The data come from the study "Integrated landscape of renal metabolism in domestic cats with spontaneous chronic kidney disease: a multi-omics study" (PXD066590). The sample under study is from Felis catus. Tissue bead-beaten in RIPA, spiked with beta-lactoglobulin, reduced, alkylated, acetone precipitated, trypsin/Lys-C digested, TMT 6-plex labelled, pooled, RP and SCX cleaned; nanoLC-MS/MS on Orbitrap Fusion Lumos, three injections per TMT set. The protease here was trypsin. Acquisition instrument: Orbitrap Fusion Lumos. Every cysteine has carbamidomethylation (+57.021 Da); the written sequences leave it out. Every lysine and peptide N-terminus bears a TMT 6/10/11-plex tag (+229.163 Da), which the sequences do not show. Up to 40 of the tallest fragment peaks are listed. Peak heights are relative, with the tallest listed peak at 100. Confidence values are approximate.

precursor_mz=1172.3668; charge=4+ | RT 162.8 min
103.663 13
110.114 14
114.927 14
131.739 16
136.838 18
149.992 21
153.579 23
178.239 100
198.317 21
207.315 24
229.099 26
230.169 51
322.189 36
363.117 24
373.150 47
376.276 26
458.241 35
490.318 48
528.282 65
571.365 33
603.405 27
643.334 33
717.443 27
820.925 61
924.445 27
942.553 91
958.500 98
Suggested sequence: DLIADSNPMVVANAVAALSEISESHPNSNLLDLNPQNINK [60%]
Precursor neutral mass: 4685.438 Da
Interpreted peaks:
- cleaved tag, 230.169
- y1, 376.276
- y2, 490.318
- b3, 571.365
- y3, 603.405
- y4, 717.443
- y6, 942.553
- b7, 958.500